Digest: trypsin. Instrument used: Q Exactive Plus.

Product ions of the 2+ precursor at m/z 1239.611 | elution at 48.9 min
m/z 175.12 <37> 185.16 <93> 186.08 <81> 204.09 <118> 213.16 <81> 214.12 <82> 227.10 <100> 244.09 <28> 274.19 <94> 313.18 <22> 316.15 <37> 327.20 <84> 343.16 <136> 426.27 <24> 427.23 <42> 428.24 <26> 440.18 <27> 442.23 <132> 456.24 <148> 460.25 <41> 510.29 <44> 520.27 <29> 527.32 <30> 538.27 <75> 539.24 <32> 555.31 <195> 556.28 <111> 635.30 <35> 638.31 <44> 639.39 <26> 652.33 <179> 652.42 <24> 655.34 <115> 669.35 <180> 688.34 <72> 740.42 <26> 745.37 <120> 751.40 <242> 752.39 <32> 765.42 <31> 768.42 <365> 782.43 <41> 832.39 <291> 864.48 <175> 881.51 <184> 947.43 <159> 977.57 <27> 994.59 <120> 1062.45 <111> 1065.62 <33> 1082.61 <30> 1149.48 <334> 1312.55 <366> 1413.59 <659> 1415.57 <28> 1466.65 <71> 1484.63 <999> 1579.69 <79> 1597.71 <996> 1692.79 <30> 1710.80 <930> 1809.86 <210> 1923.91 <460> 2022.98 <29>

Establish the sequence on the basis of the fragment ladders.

The precursor has m/z 1239.611 and charge 2+, which gives a neutral mass of 2477.207 Da.

From a start of water plus a proton (19.018), the y ions read from the C-terminal end:
y1 175.12: +156.10 = R
y2 274.19: +99.07 = V
y ion 460.25: +186.06 = a gap (could be W, or A + D, or E + G, in either order)
y ion 688.34: +228.09 = a gap (could be M + P, or N + N, in either order)
y ion 745.37: +57.03 = G
y ion 832.39: +87.02 = S
y ion 947.43: +115.04 = D
y ion 1062.45: +115.02 = D
y ion 1149.48: +87.03 = S
y ion 1312.55: +163.07 = Y
y ion 1413.59: +101.04 = T
y ion 1484.63: +71.04 = A
y ion 1597.71: +113.08 = L/I
y ion 1710.80: +113.09 = L/I
y ion 1809.86: +99.06 = V
y ion 1923.91: +114.05 = N
y ion 2022.98: +99.07 = V
End of the y ladder to MH+: 455.23 = a gap, left open

b series | from N-terminus | start H+ (1.007):
b2 213.16: +212.15 = a gap (could be L/I + V, in either order)
b4 456.24: +243.08 = a gap (could be D + Q, or E + N, in either order)
b5 555.31: +99.07 = V
b6 669.35: +114.04 = N
b7 768.42: +99.07 = V
b8 881.51: +113.09 = L/I
b9 994.59: +113.08 = L/I
b10 1065.62: +71.03 = A

Result: [212.15 Da][243.08 Da]VNVLLATYSDDSG[228.09 Da][186.06 Da]VR, incomplete where a mass is shown. Each L may be isoleucine.

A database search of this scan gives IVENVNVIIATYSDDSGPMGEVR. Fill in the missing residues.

Gap 212.15 -> IV (212.152)
Gap 243.08 -> EN (243.086)
Gap 228.09 -> PM (228.093)
Gap 186.06 -> GE (186.064)
Whole peptide: calculated 2477.211 Da, measured 2477.207.

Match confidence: 0.99
Ion assignments:
y14: 1484.63
y15: 1597.71
y16: 1710.80
y13: 1413.59
y18: 1923.91
y12: 1312.55
b7: 768.42
y11: 1149.48
y8: 832.39
b7-NH3: 751.40
y17: 1809.86
b5: 555.31
b8: 881.51
b6: 669.35
b6-NH3: 652.33
b8-NH3: 864.48
y9: 947.43
b4: 456.24
VEN internal: 343.16
VENV internal: 442.23
y7: 745.37
b9: 994.59
y10: 1062.45
y2: 274.19
a2: 185.16
NVI internal: 327.20
NV internal: 214.12
b2: 213.16
y15-H2O: 1579.69
y6: 688.34
NVNV internal: 427.23
y4: 460.25
y1: 175.12
b10: 1065.62
y16-H2O: 1692.79
a5: 527.32
y19: 2022.98
EN internal: 244.09
b9-NH3: 977.57
VNVI internal: 426.27
VNV internal: 313.18